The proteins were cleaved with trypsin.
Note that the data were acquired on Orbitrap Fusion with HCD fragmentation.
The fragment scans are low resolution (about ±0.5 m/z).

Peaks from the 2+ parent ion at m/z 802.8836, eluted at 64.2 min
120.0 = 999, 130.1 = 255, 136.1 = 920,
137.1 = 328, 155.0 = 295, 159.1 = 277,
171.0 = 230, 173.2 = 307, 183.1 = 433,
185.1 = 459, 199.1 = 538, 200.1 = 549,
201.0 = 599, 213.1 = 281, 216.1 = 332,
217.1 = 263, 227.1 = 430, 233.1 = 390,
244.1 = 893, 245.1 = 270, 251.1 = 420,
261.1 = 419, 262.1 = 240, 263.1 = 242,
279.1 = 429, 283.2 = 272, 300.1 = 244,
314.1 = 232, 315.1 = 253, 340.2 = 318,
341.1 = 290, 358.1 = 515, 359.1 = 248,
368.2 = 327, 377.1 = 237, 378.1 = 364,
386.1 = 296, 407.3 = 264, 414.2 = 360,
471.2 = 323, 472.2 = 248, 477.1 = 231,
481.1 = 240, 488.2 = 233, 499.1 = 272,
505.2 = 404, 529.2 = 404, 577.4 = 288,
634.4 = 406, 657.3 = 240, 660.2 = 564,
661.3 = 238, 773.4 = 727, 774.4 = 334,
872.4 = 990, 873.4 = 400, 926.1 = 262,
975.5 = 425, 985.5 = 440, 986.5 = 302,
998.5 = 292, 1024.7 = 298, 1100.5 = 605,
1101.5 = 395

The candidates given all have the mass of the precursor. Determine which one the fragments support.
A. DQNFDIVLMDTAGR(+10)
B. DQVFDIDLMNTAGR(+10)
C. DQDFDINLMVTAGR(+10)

Final answer: A, DQNFDIVLMDTAGR(+10).

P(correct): 0.99
Fragment matches: 120.0 F immonium; 185.1 y1; 216.1 a2; 227.1 b2-NH3; 244.1 b2; 358.1 b3; 414.2 y4; 488.2 b4-NH3; 505.2 b4; 529.2 y5; 660.2 y6; 661.3 y6 iso1; 773.4 y7; 774.4 y7 iso1; 872.4 y8; 873.4 y8 iso1; 985.5 y9; 986.5 y9 iso1; 1100.5 y10; 1101.5 y10 iso1